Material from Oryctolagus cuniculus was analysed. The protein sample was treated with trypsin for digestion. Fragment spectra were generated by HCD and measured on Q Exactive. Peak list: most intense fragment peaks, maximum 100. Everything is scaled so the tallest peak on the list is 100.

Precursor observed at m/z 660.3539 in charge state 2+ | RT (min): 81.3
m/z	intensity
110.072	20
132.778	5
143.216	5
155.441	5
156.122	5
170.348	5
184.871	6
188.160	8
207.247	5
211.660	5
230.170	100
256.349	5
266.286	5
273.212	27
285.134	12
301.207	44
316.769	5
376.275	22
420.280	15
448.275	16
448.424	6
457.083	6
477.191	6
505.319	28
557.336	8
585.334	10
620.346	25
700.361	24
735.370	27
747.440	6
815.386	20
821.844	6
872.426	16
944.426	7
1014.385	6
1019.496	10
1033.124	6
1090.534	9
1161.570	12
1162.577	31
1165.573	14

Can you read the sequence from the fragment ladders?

Precursor m/z 660.3539, charge 2+, neutral mass 1318.693 Da.

The y series is read from the C-terminus and starts from water plus a proton (19.018):
y1 376.275: +357.257 = K(+229.16)
y2 505.319: +129.044 = E
y3 620.346: +115.027 = D
y4 735.370: +115.024 = D
y5 872.426: +137.056 = H
y6 1019.496: +147.070 = F
Step from the final y ion to the whole peptide (MH+): 300.20 = A with the terminal +229.16

From the N-terminus, the b series, with one proton (1.007) as its origin:
b1 301.207: +300.200 = A with the terminal +229.16
b2 448.275: +147.068 = F
b3 585.334: +137.059 = H
b4 700.361: +115.027 = D
b5 815.386: +115.025 = D
b6 944.426: +129.040 = E
Last b ion to MH+ minus water: 357.26 = K(+229.16)

Peptide match [+229.1629]-AFHDDEK[+229.1629]; calc. mass 1318.692 Da.

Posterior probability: 0.99
Annotation: {"110.072": "imm(H)", "230.170": "intact tag", "273.212": "a1", "285.134": "internal FH", "301.207": "b1", "376.275": "y1", "420.280": "a2", "448.275": "b2", "505.319": "y2", "557.336": "a3", "585.334": "b3", "620.346": "y3", "700.361": "b4", "735.370": "y4", "815.386": "b5", "872.426": "y5", "944.426": "b6", "1019.496": "y6"}